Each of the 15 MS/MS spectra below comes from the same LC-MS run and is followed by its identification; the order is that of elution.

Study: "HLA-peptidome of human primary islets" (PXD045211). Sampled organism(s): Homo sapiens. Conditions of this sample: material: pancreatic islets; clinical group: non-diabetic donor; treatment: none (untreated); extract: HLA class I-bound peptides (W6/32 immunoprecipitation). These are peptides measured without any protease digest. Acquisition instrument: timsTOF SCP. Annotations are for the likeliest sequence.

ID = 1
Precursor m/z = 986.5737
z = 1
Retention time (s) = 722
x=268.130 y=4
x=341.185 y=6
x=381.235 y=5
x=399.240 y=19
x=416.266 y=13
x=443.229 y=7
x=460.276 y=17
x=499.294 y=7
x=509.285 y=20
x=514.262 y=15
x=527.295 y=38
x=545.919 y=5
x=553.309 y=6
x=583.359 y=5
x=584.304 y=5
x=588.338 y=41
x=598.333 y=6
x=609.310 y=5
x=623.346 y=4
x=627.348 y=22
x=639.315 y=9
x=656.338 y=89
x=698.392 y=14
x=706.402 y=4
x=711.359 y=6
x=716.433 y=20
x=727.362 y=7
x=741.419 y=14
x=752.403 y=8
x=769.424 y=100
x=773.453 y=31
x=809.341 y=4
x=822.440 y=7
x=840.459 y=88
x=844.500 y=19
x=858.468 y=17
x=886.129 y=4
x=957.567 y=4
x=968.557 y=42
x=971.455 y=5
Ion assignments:
ion	m/z
b5	399.240
int GKQE	443.229
y4	460.276
a6	499.294
b6-H2O	509.285
b6	527.295
y5	588.338
b7-NH3	639.315
b7	656.338
y6	716.433
a8	741.419
b8-NH3	752.403
b8	769.424
y7	773.453
b9	840.459
y8	844.500
precursor-H2O	968.557
Top candidate: AAAGKQELAK
Match probability: 99%
Bonds covered: 8 of 9; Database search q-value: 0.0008

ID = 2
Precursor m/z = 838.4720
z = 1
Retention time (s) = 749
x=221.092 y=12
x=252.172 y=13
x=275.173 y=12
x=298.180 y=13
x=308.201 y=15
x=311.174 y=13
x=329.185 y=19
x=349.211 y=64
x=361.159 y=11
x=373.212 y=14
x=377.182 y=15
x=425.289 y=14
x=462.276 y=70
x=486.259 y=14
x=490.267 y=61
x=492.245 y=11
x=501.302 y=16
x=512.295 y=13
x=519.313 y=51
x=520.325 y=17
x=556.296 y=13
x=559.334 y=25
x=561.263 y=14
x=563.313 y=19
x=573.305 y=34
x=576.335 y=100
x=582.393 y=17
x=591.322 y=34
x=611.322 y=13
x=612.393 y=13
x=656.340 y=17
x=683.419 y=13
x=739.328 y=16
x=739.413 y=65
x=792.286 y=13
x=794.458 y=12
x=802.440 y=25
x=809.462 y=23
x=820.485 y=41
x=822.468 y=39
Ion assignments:
ion	m/z
int YG	221.092
int GGLT	329.185
y3	349.211
int GLTT	373.212
b4	377.182
a5	462.276
b5	490.267
y5-H2O	501.302
y5	519.313
y5 iso1	520.325
a6	563.313
b6-H2O	573.305
y6	576.335
b6	591.322
y7	739.413
Top candidate: VYGGLTTK
Match probability: 99%
Bonds covered: 6 of 7; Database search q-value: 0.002

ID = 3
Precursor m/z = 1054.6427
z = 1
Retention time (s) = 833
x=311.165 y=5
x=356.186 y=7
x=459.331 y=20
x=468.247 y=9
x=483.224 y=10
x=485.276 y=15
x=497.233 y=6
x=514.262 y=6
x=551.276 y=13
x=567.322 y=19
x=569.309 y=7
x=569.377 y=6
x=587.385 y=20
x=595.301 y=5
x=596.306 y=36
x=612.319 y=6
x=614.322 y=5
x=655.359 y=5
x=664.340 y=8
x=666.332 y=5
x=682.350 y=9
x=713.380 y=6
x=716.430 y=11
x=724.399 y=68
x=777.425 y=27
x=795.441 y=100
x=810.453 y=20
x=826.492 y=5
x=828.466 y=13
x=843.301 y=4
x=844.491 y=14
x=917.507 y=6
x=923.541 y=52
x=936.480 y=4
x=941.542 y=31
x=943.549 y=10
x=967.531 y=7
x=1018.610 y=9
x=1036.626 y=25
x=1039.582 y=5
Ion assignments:
ion	m/z
y4	459.331
b4	468.247
int PQEQ	483.224
int QEQK	514.262
y5	587.385
b5	596.306
int PQEQKA	682.350
y6	716.430
b6	724.399
b7-H2O	777.425
b7	795.441
y7-H2O	826.492
y7	844.491
b8	923.541
y8	941.542
precursor-H2O	1036.626
Top candidate: LPQEQKAKI
Match probability: 99%
Bonds covered: 8 of 8; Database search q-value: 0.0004

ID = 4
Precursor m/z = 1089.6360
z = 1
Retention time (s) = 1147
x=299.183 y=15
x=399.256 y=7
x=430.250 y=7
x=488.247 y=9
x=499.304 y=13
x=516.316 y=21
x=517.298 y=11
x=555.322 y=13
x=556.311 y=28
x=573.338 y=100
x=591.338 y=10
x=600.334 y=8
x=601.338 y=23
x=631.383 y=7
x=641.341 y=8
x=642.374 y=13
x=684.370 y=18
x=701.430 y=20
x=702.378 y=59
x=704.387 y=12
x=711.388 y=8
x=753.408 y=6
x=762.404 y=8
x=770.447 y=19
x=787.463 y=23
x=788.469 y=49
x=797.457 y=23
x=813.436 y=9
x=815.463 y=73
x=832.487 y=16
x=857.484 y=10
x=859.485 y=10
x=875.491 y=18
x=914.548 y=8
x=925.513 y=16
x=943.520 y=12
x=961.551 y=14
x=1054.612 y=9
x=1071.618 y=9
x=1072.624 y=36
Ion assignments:
ion	m/z
y4	516.316
b5	517.298
b6-H2O	556.311
y5	573.338
b7-H2O	684.370
y6	701.430
b7	702.378
y7-H2O	770.447
a8	787.463
y7	788.469
b8-H2O	797.457
b8	815.463
y8-H2O	857.484
y8	875.491
b9-H2O	925.513
b9	943.520
precursor-H2O	1071.618
Top candidate: LTSSKGQLQK
Match probability: 99%
Bonds covered: 8 of 9; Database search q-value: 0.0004

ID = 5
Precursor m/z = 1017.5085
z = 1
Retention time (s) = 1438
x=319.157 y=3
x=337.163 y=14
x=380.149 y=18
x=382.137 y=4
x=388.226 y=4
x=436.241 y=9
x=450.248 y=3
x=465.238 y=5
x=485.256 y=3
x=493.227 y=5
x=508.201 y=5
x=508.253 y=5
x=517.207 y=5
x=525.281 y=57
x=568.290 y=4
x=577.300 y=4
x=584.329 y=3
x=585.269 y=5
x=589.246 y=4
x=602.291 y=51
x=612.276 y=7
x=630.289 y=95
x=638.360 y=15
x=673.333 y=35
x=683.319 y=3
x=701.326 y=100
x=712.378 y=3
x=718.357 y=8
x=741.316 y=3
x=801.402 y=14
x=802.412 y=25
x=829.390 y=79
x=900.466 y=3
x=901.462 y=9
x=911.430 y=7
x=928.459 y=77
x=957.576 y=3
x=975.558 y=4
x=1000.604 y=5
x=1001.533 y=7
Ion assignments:
ion	m/z
int HAQ	337.163
b3	380.149
y4	388.226
int IHAQ	450.248
a4	465.238
int YIHA	485.256
b4	493.227
y5-NH3	508.253
y5	525.281
a5	602.291
b5-H2O	612.276
b5	630.289
y6	638.360
a6	673.333
b6-H2O	683.319
b6	701.326
a7	801.402
b7	829.390
a8	900.466
b8-NH3	911.430
b8	928.459
Top candidate: SEYIHAQVA
Match probability: 99%
Bonds covered: 6 of 8; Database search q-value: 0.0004

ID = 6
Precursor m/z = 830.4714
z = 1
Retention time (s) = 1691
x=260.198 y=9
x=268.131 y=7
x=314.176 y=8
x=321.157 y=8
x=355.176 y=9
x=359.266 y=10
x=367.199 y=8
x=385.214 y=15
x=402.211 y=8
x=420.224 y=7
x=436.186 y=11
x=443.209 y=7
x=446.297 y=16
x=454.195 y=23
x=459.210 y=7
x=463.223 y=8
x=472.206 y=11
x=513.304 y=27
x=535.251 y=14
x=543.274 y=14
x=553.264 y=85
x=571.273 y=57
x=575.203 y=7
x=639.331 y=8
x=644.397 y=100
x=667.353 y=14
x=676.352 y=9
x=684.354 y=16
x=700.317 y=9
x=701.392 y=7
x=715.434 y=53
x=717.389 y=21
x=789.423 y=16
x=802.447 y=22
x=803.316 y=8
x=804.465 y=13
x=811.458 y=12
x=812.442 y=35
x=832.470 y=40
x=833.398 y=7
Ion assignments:
ion	m/z
y2	260.198
y3	359.266
int PTSV	385.214
y4	446.297
b5-H2O	454.195
b5	472.206
int PTSVK	513.304
a6	543.274
b6-H2O	553.264
b6	571.273
y6	644.397
y7	715.434
precursor-H2O	812.442
Top candidate: DAPTSVKI
Match probability: 99%
Bonds covered: 5 of 7; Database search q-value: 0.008

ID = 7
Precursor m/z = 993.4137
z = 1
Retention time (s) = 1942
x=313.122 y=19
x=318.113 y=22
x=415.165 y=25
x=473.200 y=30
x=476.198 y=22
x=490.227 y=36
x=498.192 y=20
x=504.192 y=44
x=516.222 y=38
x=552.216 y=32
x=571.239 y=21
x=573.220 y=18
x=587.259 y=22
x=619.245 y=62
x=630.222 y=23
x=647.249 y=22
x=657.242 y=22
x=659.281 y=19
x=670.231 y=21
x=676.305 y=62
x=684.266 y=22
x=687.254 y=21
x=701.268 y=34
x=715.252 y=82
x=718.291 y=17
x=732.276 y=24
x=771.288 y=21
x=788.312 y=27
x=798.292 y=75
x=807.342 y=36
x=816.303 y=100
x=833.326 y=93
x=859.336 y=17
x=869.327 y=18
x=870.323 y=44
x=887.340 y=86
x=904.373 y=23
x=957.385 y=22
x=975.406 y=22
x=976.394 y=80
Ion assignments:
ion	m/z
b3	318.113
y5-NH3	473.200
a4	476.198
y5	490.227
b4	504.192
int WNNT	516.222
y6-NH3	659.281
y6	676.305
b6-NH3	715.252
b6	732.276
y7	807.342
b7-NH3	816.303
b7	833.326
b8-NH3	887.340
b8	904.373
precursor-H2O	975.406
precursor-NH3	976.394
Top candidate: GEMWNNTAA
Match probability: 99%
Bonds covered: 6 of 8; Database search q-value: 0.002

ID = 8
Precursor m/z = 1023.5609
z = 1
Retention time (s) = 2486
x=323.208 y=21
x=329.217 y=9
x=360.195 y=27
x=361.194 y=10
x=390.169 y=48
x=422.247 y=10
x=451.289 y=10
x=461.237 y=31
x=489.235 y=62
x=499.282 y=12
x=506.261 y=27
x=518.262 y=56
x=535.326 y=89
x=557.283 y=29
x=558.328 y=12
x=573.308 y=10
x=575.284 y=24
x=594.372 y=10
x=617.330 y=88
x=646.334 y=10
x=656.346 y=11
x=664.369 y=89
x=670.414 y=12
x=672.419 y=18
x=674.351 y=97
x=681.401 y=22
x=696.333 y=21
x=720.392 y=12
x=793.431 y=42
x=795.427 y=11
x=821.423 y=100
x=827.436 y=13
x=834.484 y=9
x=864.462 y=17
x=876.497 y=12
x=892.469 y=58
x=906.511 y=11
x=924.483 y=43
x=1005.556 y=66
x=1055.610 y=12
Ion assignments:
ion	m/z
b3	360.195
b3 iso1	361.194
int PYE	390.169
a4	461.237
b4	489.235
int PYEK	518.262
y5	535.326
int PYEKG	575.284
b5	617.330
b6-H2O	656.346
y6	664.369
b6	674.351
a7	793.431
b7	821.423
y7	827.436
a8	864.462
b8	892.469
y8	924.483
precursor-H2O	1005.556
Top candidate: VPYEKGFAL
Match probability: 99%
Bonds covered: 8 of 8; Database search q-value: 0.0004

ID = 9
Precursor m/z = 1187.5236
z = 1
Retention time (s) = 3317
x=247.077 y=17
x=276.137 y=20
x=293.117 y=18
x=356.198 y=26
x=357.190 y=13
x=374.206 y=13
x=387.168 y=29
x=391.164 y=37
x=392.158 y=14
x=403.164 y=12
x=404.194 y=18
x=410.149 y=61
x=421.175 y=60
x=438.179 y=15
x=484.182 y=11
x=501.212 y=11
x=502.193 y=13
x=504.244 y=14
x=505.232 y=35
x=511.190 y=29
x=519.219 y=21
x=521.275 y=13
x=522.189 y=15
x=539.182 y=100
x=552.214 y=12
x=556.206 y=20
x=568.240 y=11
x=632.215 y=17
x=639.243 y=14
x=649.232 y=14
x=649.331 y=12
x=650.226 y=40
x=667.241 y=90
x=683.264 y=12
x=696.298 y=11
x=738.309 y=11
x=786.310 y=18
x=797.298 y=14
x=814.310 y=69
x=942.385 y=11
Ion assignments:
ion	m/z
b2	247.077
int QF	276.137
int YE	293.117
y3-H2O	356.198
y3	374.206
int YEQ-H2O	403.164
int QFQ	404.194
b3	410.149
int YEQ	421.175
y4-NH3	504.244
a4	511.190
y4	521.275
b4	539.182
int MYEQ	552.214
int YEQF	568.240
a5	639.243
b5-H2O	649.232
y5	649.331
b5-NH3	650.226
b5	667.241
a6	786.310
b6-NH3	797.298
b6	814.310
b7	942.385
Top candidate: DMYEQFQNI
Match probability: 99%
Bonds covered: 6 of 8; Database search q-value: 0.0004

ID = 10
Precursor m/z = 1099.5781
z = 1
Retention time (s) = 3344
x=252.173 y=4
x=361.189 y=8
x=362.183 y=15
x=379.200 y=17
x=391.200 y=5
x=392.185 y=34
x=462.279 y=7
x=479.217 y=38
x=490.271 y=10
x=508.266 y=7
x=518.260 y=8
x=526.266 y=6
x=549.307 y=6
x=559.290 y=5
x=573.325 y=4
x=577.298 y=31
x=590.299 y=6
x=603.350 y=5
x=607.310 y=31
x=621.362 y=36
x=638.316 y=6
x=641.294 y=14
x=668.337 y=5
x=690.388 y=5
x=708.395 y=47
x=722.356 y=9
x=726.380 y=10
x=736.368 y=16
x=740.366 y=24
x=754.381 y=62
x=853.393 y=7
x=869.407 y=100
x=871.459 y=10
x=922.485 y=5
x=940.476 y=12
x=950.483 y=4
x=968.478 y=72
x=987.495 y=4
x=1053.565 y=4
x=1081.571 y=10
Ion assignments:
ion	m/z
int YSK-H2O	361.189
int YSK	379.200
int KFD	391.200
b3	392.185
b4	479.217
int KFDV	490.271
int YSKF	526.266
y5-H2O	603.350
b5	607.310
y5	621.362
y6-H2O	690.388
y6	708.395
a6	726.380
b6-H2O	736.368
b6	754.381
b7	869.407
y7	871.459
a8	940.476
b8	968.478
Top candidate: DIYSKFDVI
Match probability: 99%
Bonds covered: 7 of 8; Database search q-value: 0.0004

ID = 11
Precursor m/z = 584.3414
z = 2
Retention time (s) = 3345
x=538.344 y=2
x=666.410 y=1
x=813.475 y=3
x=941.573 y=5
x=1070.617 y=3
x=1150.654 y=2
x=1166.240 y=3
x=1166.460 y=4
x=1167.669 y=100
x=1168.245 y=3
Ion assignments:
ion	m/z
y4	538.344
y5	666.410
y6	813.475
y7	941.573
y8	1070.617
precursor	1167.669
Top candidate: PEKFQHILR
Match probability: 90%
Bonds covered: 5 of 8; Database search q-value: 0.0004

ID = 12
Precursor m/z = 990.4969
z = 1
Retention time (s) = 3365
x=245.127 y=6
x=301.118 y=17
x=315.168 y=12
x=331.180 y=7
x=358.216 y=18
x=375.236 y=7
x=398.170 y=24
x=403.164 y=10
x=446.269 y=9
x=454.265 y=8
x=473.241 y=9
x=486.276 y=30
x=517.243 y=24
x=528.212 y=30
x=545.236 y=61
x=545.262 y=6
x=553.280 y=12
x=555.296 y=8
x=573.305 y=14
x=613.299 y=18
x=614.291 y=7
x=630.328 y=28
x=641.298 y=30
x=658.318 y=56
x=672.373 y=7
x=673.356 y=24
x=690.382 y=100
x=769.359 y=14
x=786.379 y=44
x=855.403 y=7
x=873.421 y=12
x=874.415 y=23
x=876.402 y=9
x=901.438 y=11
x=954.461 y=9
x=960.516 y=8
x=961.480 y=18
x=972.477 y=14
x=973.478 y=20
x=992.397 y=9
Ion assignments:
ion	m/z
int PF	245.127
b3	301.118
y3-H2O	315.168
int PFL	358.216
b4	398.170
y4	446.269
int PFLQ	486.276
a5	517.243
b5-NH3	528.212
b5	545.236
int PFLQS	573.305
a6	630.328
b6-NH3	641.298
b6	658.318
y6-H2O	672.373
y6-NH3	673.356
y6	690.382
b7-NH3	769.359
b7	786.379
b8-H2O	855.403
b8	873.421
precursor-H2O	972.477
precursor-NH3	973.478
Top candidate: DANPFLQSV
Match probability: 99%
Bonds covered: 6 of 8; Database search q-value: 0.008

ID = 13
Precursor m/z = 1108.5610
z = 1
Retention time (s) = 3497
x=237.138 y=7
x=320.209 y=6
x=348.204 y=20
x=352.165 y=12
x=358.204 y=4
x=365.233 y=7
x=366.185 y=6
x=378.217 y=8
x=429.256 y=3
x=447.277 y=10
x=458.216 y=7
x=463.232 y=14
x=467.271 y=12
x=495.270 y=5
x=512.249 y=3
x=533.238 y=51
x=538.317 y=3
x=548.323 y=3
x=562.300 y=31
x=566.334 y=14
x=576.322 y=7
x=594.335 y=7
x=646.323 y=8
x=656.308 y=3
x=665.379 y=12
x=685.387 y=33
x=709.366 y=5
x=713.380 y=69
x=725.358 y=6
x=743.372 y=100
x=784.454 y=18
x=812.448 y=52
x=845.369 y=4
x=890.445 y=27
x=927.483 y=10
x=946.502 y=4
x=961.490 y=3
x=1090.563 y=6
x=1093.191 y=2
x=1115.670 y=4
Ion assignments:
ion	m/z
int HV	237.138
int PLH	348.204
int HVD	352.165
b3	366.185
int AFPL	429.256
int PLHV	447.277
b4	463.232
int FPLH	495.270
y4	533.238
a5	548.323
int PLHVD	562.300
b5	576.322
y5	646.323
a6	685.387
b6	713.380
y6-H2O	725.358
y6	743.372
a7	784.454
b7	812.448
y7	890.445
b8	927.483
y8	961.490
Top candidate: FAFPLHVDY
Match probability: 99%
Bonds covered: 8 of 8; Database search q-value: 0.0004

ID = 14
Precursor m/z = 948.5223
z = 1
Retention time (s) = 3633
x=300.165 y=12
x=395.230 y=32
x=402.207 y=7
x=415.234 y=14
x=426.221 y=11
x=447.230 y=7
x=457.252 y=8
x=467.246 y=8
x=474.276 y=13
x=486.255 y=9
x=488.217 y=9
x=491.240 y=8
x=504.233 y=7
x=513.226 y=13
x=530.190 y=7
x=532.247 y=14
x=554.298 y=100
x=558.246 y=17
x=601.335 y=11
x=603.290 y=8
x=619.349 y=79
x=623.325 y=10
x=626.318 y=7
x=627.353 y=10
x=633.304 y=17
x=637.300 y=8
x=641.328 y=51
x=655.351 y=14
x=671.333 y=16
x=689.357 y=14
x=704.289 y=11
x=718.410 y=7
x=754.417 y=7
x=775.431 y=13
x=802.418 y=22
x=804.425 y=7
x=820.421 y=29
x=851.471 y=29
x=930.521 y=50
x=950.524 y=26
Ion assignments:
ion	m/z
b4	395.230
y3	457.252
b5-H2O	474.276
y4	554.298
y5-H2O	623.325
a6	627.353
y5	641.328
b6	655.351
y6	754.417
b7	802.418
y7	851.471
precursor-H2O	930.521
Top candidate: PPLSPYFK
Match probability: 99%
Bonds covered: 7 of 7; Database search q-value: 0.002

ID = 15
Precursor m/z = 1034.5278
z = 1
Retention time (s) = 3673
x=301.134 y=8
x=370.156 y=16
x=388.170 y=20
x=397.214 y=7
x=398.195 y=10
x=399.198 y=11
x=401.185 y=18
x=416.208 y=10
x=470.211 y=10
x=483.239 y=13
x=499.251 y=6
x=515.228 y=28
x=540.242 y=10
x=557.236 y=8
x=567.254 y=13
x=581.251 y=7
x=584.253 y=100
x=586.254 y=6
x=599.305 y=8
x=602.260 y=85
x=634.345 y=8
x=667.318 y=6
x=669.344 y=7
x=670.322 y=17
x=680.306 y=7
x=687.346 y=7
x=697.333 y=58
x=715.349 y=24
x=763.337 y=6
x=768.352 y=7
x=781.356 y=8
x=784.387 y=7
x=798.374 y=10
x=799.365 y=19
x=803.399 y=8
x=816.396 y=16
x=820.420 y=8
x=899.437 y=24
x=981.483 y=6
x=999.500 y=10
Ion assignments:
ion	m/z
int WN	301.134
int WNS-H2O	370.156
int WNS	388.170
b3	401.185
b4	515.228
b5-H2O	584.253
b5	602.260
y6	634.345
a6	687.346
b6-H2O	697.333
b6	715.349
b7-H2O	798.374
b7-NH3	799.365
y7-NH3	803.399
b7	816.396
y7	820.420
b8-H2O	899.437
Top candidate: DVWNSITTV
Match probability: 99%
Bonds covered: 6 of 8; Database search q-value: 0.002